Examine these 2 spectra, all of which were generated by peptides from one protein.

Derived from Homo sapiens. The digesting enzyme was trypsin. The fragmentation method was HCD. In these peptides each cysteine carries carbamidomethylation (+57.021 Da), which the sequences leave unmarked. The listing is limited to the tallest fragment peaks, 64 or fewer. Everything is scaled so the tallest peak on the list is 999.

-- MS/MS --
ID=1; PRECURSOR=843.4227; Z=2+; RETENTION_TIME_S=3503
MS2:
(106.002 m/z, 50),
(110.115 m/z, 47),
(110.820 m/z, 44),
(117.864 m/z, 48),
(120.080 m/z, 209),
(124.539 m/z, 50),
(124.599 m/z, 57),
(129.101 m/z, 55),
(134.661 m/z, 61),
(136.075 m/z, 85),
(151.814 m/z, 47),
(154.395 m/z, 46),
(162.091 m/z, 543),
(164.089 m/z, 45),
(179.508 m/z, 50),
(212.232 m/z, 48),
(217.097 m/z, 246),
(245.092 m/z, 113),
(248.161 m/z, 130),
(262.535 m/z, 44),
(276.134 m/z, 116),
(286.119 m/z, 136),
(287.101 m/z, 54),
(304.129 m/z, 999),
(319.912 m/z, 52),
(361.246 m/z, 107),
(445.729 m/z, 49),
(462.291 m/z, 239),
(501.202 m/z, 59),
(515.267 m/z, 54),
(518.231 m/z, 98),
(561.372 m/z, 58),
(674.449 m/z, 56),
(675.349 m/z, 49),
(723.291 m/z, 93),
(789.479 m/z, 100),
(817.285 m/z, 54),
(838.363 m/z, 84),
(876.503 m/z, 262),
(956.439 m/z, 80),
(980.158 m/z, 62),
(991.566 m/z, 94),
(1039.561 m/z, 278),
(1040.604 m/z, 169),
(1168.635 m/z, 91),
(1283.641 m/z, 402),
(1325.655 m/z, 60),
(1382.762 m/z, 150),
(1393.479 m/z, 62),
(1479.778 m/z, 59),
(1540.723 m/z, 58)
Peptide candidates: {"(ac)-FNVDEYSDLVTLTK": "high, 90%"}
Annotated peaks: y2+ = 248.161, y3+ = 361.246, y4+ = 462.291, y6+ = 674.449, y7+ = 789.479, y8+ = 876.503, y9+ = 1039.561, y11+ = 1283.641, b2+ = 304.129, b4+ = 518.231, b2-H2O+ = 286.119, b2-NH3+ = 287.101, b4-NH3+ = 501.202, a1+ = 162.091, a2+ = 276.134, imm F = 120.080, imm Y = 136.075

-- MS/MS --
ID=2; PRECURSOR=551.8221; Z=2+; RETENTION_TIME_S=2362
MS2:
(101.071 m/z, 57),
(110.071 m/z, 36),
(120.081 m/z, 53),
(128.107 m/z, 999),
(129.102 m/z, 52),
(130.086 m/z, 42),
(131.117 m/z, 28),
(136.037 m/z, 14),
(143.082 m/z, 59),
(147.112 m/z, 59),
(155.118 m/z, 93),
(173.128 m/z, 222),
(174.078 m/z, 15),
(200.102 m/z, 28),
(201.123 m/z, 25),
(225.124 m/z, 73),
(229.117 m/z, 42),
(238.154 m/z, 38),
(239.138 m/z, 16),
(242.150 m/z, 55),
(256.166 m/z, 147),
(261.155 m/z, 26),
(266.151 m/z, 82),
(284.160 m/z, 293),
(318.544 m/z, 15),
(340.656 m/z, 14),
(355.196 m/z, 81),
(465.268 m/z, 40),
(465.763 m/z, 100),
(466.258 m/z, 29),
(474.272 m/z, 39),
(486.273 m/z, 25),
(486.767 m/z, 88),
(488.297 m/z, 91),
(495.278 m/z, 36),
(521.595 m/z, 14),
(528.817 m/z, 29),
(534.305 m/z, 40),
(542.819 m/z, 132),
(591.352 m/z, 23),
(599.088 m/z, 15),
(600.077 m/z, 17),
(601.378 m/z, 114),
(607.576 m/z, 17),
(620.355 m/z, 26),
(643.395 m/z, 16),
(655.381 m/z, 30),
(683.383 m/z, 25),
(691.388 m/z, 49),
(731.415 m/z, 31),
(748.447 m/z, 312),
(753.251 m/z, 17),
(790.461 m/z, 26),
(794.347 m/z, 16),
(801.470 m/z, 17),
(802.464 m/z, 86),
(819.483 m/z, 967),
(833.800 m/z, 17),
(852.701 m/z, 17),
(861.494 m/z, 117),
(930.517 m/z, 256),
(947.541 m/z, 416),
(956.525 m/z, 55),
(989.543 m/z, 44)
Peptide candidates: {"(ac)-IQAFIRANK": "very high, 99%"}
Annotated peaks: y1+ = 147.112, y2+ = 261.155, y4+ = 488.297, y5+ = 601.378, y6+ = 748.447, y7+ = 819.483, y8+ = 947.541, y8++ = 474.272, b2+ = 284.160, b3+ = 355.196, b8+ = 956.525, y1-H2O+ = 129.102, y1-NH3+ = 130.086, y6-NH3+ = 731.415, y7-NH3+ = 802.464, y8-NH3+ = 930.517, y8-NH3++ = 465.763, b2-H2O+ = 266.151, a1+ = 128.107, a2+ = 256.166, p-H2O++ = 542.819, internal-QA = 200.102, imm Q = 101.071, imm F = 120.081

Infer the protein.
Ras GTPase-activating-like protein IQGAP1 (IQGAP1, P46940).